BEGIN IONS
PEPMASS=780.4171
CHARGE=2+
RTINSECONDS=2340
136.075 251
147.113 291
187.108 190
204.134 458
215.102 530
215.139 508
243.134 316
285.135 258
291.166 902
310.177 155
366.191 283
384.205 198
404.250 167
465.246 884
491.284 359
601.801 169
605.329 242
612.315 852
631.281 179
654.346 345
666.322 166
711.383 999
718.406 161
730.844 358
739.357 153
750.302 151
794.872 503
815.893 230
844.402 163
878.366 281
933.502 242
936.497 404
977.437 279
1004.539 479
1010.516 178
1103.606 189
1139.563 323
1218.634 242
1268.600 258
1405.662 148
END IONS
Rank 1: ELVDVANTIGNSSLK
Confidence: 98%
Also possible: none close
Modified residues: none | Chemical formula: C66H114N18O25 | Theoretical neutral mass: 1558.8203 Da | Share of listed intensity explained: 20% | Bonds covered: 8 of 14 | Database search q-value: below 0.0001 | Protein's organism: Saccharomyces cerevisiae | Neutral mass: 1558.820 Da
Marked peaks: a2 (215.139), y10 (1004.539), b2 (243.134), y1 (147.113), y9 (933.502), y6 (605.329), y12 (1218.634), y11 (1103.606), y7 (718.406)

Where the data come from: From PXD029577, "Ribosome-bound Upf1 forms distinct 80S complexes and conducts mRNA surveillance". The sample was obtained from Saccharomyces cerevisiae. The study asks when and how the nonsense-mediated mRNA decay factors Upf1, Upf2 and Upf3 associate with ribosomes in yeast. FLAG-tagged wild-type and mutant Upf proteins were immunopurified with their bound ribosomes, and the input and immunopurified ribosome fractions were analysed by mass spectrometry. Biological triplicates of each strain were measured in technical triplicate. Conditions of this sample: method: Orbitrap Fusion Lumos, C-terminal FLAG tag dataset. Proteolysis: trypsin.